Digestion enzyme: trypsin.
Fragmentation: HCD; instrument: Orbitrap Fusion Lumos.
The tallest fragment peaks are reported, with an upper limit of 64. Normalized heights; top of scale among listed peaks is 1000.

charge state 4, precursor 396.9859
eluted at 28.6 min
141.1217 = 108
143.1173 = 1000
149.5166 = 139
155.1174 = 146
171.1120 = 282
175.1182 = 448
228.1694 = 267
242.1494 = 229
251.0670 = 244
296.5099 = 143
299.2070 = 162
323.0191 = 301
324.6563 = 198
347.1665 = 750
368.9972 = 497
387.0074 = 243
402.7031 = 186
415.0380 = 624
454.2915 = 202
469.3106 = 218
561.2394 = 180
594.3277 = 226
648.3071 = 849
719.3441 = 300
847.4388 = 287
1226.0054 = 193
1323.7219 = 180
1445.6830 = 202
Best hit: GIVKVAAVKAPGFGDR (confidence 0.90)
PTMs: none; Formula: C72H121N21O19; Mass error: -0.2 ppm; Bonds covered: 7 of 15; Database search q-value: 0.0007; Observed mass: 1583.914 Da
Peak assignments:
* 143.1173 = a2
* 171.1120 = b2
* 175.1182 = y1
* 228.1694 = internal-VK
* 242.1494 = internal-VAA
* 299.2070 = internal-KVA
* 324.6563 = y6(2+)
* 347.1665 = y3
* 469.3106 = b10(2+)
* 594.3277 = y12(2+)
* 648.3071 = y6
* 719.3441 = y7
* 847.4388 = y8